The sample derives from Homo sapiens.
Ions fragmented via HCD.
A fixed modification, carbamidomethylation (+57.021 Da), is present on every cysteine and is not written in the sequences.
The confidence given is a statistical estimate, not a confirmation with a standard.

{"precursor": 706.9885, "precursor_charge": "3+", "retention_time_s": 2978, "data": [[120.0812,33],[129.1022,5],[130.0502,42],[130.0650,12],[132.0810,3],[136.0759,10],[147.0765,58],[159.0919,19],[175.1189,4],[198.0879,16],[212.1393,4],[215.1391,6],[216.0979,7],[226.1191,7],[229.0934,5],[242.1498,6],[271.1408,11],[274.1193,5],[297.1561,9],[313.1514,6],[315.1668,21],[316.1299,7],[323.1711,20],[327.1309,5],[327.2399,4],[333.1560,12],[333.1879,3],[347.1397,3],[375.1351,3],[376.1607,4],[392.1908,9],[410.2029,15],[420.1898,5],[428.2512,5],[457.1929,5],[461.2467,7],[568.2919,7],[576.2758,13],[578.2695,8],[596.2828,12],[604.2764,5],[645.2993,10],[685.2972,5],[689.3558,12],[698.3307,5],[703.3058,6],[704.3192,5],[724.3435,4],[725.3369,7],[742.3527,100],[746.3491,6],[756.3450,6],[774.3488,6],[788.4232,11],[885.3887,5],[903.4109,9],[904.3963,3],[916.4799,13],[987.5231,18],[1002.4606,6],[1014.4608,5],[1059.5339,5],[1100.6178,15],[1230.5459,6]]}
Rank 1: GSAMQDLAEVNNFPPQSWQ (very high)
Mods: none
Matched intensity: 62%
Source protein: AP-1 complex subunit gamma-1 (AP1G1, O43747)
Species: Homo sapiens
Residues whose order the peaks leave open: G1-A3, Q5-L7, E9-V10, P15-Q16
Assigned peaks: 120.0812 -> imm(F) | 130.0502 -> y1-NH3+ | 147.0765 -> y1+ | 159.0919 -> imm(W) | 198.0879 -> b3-H2O+ | 216.0979 -> b3+ | 226.1191 -> internal PQ | 229.0934 -> internal NN | 274.1193 -> internal SW | 313.1514 -> internal PQS | 316.1299 -> y2-NH3+ | 323.1711 -> internal PPQ | 333.1560 -> y2+ | 347.1397 -> b4+ | 375.1351 -> internal MQD | 376.1607 -> internal NNF | 410.2029 -> internal PPQS | 420.1898 -> y3+ | 457.1929 -> b5-H2O+ | 596.2828 -> internal PPQSW | 645.2993 -> y5+ | 685.2972 -> b7-H2O+ | 703.3058 -> b7+ | 724.3435 -> y6-H2O+ | 742.3527 -> y6+ | 746.3491 -> a8+ | 756.3450 -> b8-H2O+ | 774.3488 -> b8+ | 885.3887 -> b9-H2O+ | 1002.4606 -> b10+ | 1230.5459 -> b12+